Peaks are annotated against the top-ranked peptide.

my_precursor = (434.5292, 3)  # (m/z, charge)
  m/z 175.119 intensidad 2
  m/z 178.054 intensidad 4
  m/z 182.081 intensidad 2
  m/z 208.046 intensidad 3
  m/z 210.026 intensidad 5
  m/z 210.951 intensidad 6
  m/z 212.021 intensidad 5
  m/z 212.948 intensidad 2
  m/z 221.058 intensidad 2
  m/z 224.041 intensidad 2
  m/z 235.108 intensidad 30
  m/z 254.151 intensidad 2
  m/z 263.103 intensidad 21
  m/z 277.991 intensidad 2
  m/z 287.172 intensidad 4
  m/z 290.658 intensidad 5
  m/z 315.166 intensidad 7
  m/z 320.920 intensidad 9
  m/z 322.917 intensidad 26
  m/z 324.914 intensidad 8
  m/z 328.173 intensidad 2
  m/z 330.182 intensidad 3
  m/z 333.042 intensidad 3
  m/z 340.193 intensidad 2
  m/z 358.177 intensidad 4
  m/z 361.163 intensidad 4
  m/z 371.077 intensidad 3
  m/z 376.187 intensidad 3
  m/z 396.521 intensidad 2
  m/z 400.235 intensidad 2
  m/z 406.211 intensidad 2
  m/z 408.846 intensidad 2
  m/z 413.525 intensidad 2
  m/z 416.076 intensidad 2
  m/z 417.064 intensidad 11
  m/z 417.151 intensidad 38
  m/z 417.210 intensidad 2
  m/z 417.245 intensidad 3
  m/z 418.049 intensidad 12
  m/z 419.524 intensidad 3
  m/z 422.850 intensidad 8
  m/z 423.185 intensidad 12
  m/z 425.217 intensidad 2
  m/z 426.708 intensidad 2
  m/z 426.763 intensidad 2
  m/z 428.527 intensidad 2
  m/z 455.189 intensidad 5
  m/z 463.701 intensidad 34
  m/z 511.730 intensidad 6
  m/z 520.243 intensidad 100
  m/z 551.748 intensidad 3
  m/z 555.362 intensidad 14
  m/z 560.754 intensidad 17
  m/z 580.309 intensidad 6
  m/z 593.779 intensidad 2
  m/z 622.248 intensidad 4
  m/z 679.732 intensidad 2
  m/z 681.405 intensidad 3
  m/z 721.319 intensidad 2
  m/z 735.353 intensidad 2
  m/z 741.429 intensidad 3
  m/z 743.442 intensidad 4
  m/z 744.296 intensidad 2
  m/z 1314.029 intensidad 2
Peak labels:
182.081 y1 +Y
463.701 y7^2
520.243 y8^2 +L
593.779 y9^2 +F
263.103 b2 +DF
376.187 b3 +L
560.754 b9^2
455.189 y7-17^2
511.730 y8-17^2
358.177 b3-18
551.748 b9-18^2
235.108 a2
428.527 precursor-18^3
Call: DFLPNHHMQY (0.65)
Measured neutral mass: 1300.566 Da

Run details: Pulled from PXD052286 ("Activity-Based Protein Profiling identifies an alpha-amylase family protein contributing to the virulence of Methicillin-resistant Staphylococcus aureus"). Organism: Staphylococcus aureus. The sample: strain: USA300 JE2; material: cells; medium: tryptic soy agar with 100 mM MgCl2; time: 24 h growth; extract: streptavidin enrichment of probe-labelled proteins. Enzyme used for proteolysis: trypsin. Run on LTQ Orbitrap, fragmented with CID.